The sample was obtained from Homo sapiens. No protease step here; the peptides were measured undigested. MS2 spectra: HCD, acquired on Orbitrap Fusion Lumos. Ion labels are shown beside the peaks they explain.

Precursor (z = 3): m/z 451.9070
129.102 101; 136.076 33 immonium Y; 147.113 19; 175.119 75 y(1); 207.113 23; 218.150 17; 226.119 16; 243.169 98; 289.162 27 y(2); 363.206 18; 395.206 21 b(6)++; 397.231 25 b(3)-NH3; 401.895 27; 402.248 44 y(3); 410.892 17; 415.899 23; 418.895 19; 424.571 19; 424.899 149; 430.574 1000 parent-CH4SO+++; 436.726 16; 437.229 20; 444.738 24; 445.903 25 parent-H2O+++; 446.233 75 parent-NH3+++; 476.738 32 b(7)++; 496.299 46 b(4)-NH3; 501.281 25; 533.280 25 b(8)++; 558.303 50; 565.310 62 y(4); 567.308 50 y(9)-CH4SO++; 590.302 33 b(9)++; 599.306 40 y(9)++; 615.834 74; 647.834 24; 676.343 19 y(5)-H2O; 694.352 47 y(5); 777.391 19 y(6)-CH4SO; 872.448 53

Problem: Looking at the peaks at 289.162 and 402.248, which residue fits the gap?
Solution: For a gap of 113.086, the match is leucine or isoleucine (L/I), with residue mass 113.084.

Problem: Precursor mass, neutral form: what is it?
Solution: A neutral mass of 1352.699 Da follows from (m/z − 1.00728) × 3.

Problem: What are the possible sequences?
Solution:
1. RTRVM[+15.9949]EYINR 0.99

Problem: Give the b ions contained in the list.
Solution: b6, b7, b8 and b9.